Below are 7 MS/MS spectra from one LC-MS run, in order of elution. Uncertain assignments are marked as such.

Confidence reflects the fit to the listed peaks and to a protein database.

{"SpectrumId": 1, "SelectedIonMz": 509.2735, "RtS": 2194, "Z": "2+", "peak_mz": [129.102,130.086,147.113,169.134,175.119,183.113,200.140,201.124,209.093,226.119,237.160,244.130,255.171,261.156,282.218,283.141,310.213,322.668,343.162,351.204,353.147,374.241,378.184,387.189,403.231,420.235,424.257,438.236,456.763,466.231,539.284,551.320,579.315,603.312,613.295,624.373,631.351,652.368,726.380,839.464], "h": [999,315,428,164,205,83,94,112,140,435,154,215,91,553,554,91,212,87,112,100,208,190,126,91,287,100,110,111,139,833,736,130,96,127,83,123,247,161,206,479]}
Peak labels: 147.113 = y_1 +K, 466.231 = y_4 +FGD, 579.315 = y_5 +L, 201.124 = b_2 +SL, 129.102 = y_1-H2O, 130.086 = y_1-NH3, 244.130 = y_2-H2O, 183.113 = b_2-H2O
Putative peptide: SLHTLFGDK
ID confidence: likely, 75%

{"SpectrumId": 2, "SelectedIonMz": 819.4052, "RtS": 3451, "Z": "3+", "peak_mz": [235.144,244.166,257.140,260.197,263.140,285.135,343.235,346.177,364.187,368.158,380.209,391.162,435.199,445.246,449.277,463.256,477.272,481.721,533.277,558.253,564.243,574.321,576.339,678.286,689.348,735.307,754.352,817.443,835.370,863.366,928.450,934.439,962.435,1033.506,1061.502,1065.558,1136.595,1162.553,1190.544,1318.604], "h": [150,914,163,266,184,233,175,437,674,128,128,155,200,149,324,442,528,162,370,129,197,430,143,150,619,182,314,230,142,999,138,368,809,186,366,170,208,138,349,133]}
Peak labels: 260.197 = y_2 +IK, 574.321 = y_5 +GQE, 689.348 = y_6 +N[Deamidated], 817.443 = y_7 +K, 1065.558 = y_9 +TF, 1136.595 = y_10 +A, 435.199 = b_3 +RYD, 564.243 = b_4 +E, 678.286 = b_5 +N, 735.307 = b_6 +G, 368.158 = b_6(2+), 863.366 = b_7 +Q, 962.435 = b_8 +V, 481.721 = b_8(2+), 1061.502 = b_9 +V, 1190.544 = b_10 +E, 1318.604 = b_11 +Q, 835.370 = a_7, 934.439 = a_8, 1033.506 = a_9, 1162.553 = a_10
Putative peptide: RYDENGQVVEQATFKN[Deamidated]GQEIK with an M+2 precursor
ID confidence: very likely, 90%
PTMs: deamidation on N16
Chemical formula: C105H164N30O38
Explained intensity: 53%
Cleavages seen: 14 of 20

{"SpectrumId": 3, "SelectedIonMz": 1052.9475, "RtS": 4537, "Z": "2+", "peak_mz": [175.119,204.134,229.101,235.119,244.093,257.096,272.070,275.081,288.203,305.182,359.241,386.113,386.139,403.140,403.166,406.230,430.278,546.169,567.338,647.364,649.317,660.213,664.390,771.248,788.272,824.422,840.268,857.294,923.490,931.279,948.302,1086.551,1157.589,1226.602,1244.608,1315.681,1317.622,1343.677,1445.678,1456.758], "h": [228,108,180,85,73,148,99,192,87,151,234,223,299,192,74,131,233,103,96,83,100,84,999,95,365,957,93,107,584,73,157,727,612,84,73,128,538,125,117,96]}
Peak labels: 175.119 = y_1 +R, 288.203 = y_2 +I, 359.241 = y_3 +A, 430.278 = y_4 +A, 567.338 = y_5 +H, 664.390 = y_6 +P, 824.422 = y_7 +C[Carbamidomethyl], 923.490 = y_8 +V, 1086.551 = y_9 +Y, 1157.589 = y_10 +A, 1317.622 = y_11 +C[Carbamidomethyl], 1445.678 = y_12 +Q, 257.096 = b_2 +C[Pyro-carbamidomethyl]I, 386.139 = b_3 +E, 546.169 = b_4 +C[Carbamidomethyl], 660.213 = b_5 +N, 788.272 = b_6 +Q, 948.302 = b_7 +C[Carbamidomethyl], 647.364 = y_6-NH3, 771.248 = b_6-NH3, 931.279 = b_7-NH3, 229.101 = a_2, 235.119 = PH internal, 275.081 = C[Carbamidomethyl]N internal, 403.140 = C[Carbamidomethyl]NQ internal, 403.166 = IEC[Carbamidomethyl] internal
Putative peptide: C[Pyro-carbamidomethyl]IEC[Carbamidomethyl]NQC[Carbamidomethyl]AYVC[Carbamidomethyl]PHAAIR
ID confidence: likely, 75%

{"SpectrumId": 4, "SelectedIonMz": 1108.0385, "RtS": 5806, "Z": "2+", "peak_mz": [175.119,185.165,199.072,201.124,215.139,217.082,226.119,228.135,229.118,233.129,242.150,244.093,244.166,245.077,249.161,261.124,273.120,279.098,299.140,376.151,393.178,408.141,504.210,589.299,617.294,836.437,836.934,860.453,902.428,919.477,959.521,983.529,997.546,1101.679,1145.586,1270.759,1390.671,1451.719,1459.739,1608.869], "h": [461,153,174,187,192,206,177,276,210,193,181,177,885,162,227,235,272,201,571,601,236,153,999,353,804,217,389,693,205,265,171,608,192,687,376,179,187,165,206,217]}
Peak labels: 244.166 = y_2 +PK, 860.453 = y_7, 959.521 = y_8 +V, 1145.586 = y_10 +GE, 299.140 = a_2, 273.120 = SGQ internal, 376.151 = PYD internal, 408.141 = YN[Deamidated]E internal, 504.210 = PYDQ internal, 617.294 = PYDQI internal
Putative peptide: YYN[Deamidated]ESGQLLGEVPYDQIPK with an M+1 precursor
ID confidence: long shot, 35%
Runners-up: YYNESGQ[Deamidated]LLGEVPYDQIPK with an M+1 precursor (long shot, 15%); YYNESGQLLGEVPYDQIPK with an M+2 precursor (long shot, 5%)
Either deamidation, or the instrument picked a heavier isotope.

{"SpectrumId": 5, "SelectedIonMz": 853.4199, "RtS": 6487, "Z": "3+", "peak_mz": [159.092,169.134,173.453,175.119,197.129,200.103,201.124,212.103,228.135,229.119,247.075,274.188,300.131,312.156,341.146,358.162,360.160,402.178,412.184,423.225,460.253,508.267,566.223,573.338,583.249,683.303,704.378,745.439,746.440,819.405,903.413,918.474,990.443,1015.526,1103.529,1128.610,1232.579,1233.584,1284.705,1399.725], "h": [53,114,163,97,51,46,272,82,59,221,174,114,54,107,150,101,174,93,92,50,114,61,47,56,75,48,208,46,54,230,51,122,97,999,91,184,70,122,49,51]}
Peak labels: 175.119 = y_1 +R, 274.188 = y_2 +V, 460.253 = y_4 +GE, 573.338 = y_5 +L, 704.378 = y_6 +M, 819.405 = y_7 +D, 918.474 = y_8 +V, 1015.526 = y_9 +P, 508.267 = y_9(2+), 1128.610 = y_10 +I, 1284.705 = y_12 +GV, 1399.725 = y_13 +N[Deamidated], 300.131 = b_4, 169.134 = VP-CO internal, 197.129 = VP internal, 201.124 = EV-CO internal, 212.103 = PN internal, 229.119 = EV internal, 247.075 = DM internal, 312.156 = PVD internal, 341.146 = PNE internal, 360.160 = DML internal, 412.184 = PNEA internal
Putative peptide: GGNAFNSVPNEAN[Deamidated]GVIPVDMLGEVR with an M+1 precursor
ID confidence: very likely, 85%
PTMs: deamidation on N13
Chemical formula: C109H173N31O38S
Explained intensity: 75%
Cleavages seen: 12 of 24

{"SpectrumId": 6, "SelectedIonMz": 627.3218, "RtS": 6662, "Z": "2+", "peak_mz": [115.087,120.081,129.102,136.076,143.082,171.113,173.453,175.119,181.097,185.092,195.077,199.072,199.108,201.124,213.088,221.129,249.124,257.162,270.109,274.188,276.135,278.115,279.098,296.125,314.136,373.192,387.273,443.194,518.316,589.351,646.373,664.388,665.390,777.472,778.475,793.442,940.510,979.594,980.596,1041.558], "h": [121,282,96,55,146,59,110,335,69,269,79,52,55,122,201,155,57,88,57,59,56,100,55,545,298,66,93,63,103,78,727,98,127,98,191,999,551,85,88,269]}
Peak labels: 175.119 = y_1 +R, 274.188 = y_2 +V, 387.273 = y_3 +L, 518.316 = y_4 +M, 589.351 = y_5 +A, 646.373 = y_6 +G, 793.442 = y_7 +F, 940.510 = y_8 +F, 1041.558 = y_9 +T, 213.088 = b_2 +DP, 314.136 = b_3 +T, 257.162 = y_2-NH3, 195.077 = b_2-H2O, 296.125 = b_3-H2O, 443.194 = b_4-H2O, 185.092 = a_2, 171.113 = PT-CO internal, 181.097 = PT-H2O internal, 199.108 = PT internal, 221.129 = TF-CO internal, 249.124 = TF internal, 276.135 = FGA internal, 373.192 = GAML internal, 120.081 = imm. F
Putative peptide: DPTFFGAMLVR
ID confidence: near certain, 99%
PTMs: none
Chemical formula: C58H88N14O15S
Error: +1.3 ppm
Explained intensity: 78%
Cleavages seen: 9 of 10
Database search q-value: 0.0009
Peptide ends: one end was not made by the enzyme

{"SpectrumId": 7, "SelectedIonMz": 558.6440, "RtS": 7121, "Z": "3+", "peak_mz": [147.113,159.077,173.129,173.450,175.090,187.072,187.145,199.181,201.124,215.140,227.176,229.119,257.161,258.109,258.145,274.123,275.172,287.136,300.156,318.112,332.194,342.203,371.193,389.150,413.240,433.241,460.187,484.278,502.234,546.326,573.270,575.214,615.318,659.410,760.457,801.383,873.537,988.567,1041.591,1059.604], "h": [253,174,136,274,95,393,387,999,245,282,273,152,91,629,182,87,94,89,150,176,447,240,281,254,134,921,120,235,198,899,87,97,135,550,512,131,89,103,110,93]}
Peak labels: 147.113 = y_1 +K, 275.172 = y_2 +Q, 332.194 = y_3 +G, 433.241 = y_4 +T, 546.326 = y_5 +I, 659.410 = y_6 +I, 760.457 = y_7 +T, 873.537 = y_8 +L, 988.567 = y_9 +D, 1059.604 = y_10 +A, 227.176 = b_2 +LI, 342.203 = b_3 +D, 413.240 = b_4 +A, 484.278 = b_5 +A, 615.318 = b_6 +M, 801.383 = b_8 +AD, 257.161 = y_2-H2O, 258.145 = y_2-NH3, 1041.591 = y_10-H2O, 199.181 = a_2, 159.077 = TG internal, 187.072 = DA internal, 187.145 = LT-CO internal, 201.124 = ID-CO internal, 215.140 = LT internal, 229.119 = ID internal, 258.109 = DAA internal, 274.123 = AAM internal, 287.136 = TGQ internal, 300.156 = IDA internal, 318.112 = MAD internal, 371.193 = IDAA internal, 389.150 = DAAM internal
Putative peptide: LIDAAMADLTIITGQK
ID confidence: near certain, 99%
PTMs: none
Chemical formula: C73H128N18O24S
Error: +1.9 ppm
Explained intensity: 91%
Cleavages seen: 14 of 15
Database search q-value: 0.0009

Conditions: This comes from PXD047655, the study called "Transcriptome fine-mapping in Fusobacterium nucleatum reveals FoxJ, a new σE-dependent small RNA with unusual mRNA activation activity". Derived from Fusobacterium nucleatum subsp. nucleatum ATCC 23726. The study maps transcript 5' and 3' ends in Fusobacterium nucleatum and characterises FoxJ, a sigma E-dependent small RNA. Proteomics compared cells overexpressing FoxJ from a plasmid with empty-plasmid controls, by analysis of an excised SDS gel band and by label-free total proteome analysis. Sample conditions: strain: ATCC 23726; material: cells; genome: NZ_CP028109.1. The proteins had been digested by trypsin. Acquired on Orbitrap Fusion with HCD.